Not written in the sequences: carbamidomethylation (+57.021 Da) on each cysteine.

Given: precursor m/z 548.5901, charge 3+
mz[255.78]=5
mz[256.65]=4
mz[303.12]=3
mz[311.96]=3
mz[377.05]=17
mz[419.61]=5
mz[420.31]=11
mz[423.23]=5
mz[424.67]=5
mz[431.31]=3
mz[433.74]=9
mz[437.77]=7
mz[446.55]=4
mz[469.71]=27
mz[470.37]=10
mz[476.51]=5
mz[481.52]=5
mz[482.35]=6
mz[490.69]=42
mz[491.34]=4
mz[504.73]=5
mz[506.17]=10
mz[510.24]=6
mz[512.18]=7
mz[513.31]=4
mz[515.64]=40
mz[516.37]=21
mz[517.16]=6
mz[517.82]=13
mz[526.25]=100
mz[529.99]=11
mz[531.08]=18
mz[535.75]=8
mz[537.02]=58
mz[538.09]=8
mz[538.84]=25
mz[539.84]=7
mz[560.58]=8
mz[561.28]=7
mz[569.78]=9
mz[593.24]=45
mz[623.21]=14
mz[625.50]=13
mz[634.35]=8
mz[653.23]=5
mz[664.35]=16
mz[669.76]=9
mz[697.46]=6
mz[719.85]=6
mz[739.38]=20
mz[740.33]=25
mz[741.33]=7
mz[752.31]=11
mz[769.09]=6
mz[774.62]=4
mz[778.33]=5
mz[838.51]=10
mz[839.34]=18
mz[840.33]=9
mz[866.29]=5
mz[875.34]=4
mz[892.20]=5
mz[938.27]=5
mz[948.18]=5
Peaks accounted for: [(377.05, "y(3)+ +AMR"), (506.17, "y(4)+ +E"), (593.24, "y(5)+ +S"), (664.35, "y(6)+ +A"), (778.33, "y(7)+ +N"), (423.23, "b(3)+ +RHE"), (510.24, "b(4)+ +S"), (623.21, "b(5)+ +I"), (752.31, "b(6)+ +E"), (866.29, "b(7)+ +N"), (433.74, "b(7)++"), (490.69, "b(8)++ +N"), (526.25, "b(9)++ +A"), (569.78, "b(10)++ +S"), (634.35, "b(11)++ +E"), (669.76, "b(12)++ +A"), (875.34, "y(8)-NH3+")]
Likeliest peptide: RHESIENNASEAMR, 99%
Error: +0.2 ppm
Share of listed intensity explained: 39%
Bonds covered: 10 of 13
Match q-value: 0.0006
Species: Trichococcus patagoniensis
Measured neutral mass: 1642.748 Da
Residues whose order the peaks leave open: R1-E3, M13-R14

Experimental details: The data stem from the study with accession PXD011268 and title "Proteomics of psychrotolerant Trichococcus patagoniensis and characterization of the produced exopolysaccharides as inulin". Sample origin: Trichococcus patagoniensis. The sample: strain: DSM 18806T; material: cells; treatment: growth at 0 °C; extract: French press lysate, in-gel tryptic digest; fraction: gel slice d. Proteolysis: trypsin. Spectra were recorded on LTQ Orbitrap using CID fragmentation. Fragments were measured at unit resolution, so match them within 0.5 m/z.